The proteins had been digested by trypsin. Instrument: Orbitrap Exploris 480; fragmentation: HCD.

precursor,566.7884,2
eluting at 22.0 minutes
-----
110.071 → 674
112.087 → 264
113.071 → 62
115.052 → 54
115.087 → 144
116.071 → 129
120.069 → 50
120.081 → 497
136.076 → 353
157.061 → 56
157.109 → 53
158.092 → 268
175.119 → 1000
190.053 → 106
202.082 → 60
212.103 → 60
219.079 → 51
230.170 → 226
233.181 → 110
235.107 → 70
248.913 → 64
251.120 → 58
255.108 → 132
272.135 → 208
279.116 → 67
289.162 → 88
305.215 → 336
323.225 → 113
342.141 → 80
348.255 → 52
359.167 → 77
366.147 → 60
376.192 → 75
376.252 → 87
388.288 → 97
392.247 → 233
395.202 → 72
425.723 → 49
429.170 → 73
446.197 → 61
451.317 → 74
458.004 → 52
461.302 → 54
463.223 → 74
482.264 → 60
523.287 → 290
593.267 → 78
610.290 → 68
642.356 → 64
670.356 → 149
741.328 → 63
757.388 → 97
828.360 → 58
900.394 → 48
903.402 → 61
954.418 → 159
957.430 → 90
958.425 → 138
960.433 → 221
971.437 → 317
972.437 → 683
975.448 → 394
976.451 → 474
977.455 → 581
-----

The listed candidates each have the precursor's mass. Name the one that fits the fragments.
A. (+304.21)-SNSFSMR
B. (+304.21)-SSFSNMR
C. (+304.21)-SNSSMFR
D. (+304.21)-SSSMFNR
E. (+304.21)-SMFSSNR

Result: E, (+304.21)-SMFSSNR.

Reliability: confident
Assignments: 175.12 y1, 289.16 y2, 376.19 y3, 463.22 y4, 610.29 y5, 741.33 y6, 392.25 b1, 523.29 b2, 670.36 b3, 757.39 b4, 157.11 y1-H2O, 158.09 y1-NH3, 272.14 y2-NH3, 359.17 y3-NH3, 446.20 y4-NH3, 593.27 y5-NH3, 642.36 a3, 366.15 internal MFS, 112.09 imm. R-NH3, 120.08 imm. F, 305.22 whole tag